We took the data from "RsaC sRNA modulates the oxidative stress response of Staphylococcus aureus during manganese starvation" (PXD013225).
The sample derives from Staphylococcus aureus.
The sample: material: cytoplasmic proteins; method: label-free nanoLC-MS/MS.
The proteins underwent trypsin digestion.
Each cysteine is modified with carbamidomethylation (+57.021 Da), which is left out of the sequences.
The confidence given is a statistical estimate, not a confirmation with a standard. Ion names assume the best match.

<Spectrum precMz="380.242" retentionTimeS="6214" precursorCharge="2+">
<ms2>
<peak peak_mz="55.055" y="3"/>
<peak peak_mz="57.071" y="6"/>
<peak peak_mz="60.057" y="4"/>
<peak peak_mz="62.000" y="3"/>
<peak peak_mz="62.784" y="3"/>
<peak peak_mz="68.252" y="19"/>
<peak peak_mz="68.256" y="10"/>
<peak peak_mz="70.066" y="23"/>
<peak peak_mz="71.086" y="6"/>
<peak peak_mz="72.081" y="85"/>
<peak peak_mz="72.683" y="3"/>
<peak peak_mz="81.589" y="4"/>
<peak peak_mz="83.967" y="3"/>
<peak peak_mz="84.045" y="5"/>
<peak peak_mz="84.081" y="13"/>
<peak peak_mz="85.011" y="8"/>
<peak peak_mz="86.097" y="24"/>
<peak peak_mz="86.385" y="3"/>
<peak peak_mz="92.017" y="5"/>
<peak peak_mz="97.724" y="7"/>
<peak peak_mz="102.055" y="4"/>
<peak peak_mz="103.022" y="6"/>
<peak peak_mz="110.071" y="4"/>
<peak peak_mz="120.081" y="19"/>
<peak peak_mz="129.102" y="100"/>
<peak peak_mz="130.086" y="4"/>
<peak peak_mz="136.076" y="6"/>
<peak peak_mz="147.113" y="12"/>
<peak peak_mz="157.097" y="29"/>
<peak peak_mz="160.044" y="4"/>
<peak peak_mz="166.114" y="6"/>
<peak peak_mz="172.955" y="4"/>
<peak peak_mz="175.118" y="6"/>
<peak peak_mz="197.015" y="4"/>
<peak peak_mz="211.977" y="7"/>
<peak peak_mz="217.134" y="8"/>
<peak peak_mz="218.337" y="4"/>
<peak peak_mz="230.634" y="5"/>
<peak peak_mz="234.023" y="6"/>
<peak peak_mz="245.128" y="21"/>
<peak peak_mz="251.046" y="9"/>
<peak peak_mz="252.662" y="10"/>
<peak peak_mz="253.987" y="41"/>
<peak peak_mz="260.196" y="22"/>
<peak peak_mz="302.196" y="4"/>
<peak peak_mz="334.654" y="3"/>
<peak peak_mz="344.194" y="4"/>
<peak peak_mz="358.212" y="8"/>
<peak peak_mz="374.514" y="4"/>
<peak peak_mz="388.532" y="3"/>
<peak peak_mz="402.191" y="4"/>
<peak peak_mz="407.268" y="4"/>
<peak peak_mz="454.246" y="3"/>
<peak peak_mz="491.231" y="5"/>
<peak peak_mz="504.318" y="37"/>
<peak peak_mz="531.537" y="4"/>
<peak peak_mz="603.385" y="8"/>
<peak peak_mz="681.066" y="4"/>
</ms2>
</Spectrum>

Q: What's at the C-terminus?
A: Lysine, symbol K.

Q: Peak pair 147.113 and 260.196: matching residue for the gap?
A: The separation is 113.083, consistent with leucine or isoleucine (L/I) at residue mass 113.084.

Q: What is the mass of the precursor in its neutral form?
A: Take the m/z, subtract 1.00728, multiply what remains by 2, and you get 758.469 Da.

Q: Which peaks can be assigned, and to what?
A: y_1 (147.113), y_2 (260.196), y_3 (407.268), y_4 (504.318), y_4++ (252.662), y_5 (603.385), y_5++ (302.196), b_2 (157.097), y_1-NH3 (130.086), a_2 (129.102), internal-PF-CO (217.134), internal-PF (245.128), internal-VPF (344.194), internal-PFL (358.212), P immonium (70.066), V immonium (72.081), K-NH3 immonium (84.081), L/I immonium (86.097), F immonium (120.081)

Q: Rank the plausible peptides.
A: GVVPFLK
Match confidence: confident, 99%

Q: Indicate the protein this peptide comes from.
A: Fructose-bisphosphate aldolase class 1 (fda, P67472), residues 95 to 101.

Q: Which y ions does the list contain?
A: y1, y2, y3, y4 and y5.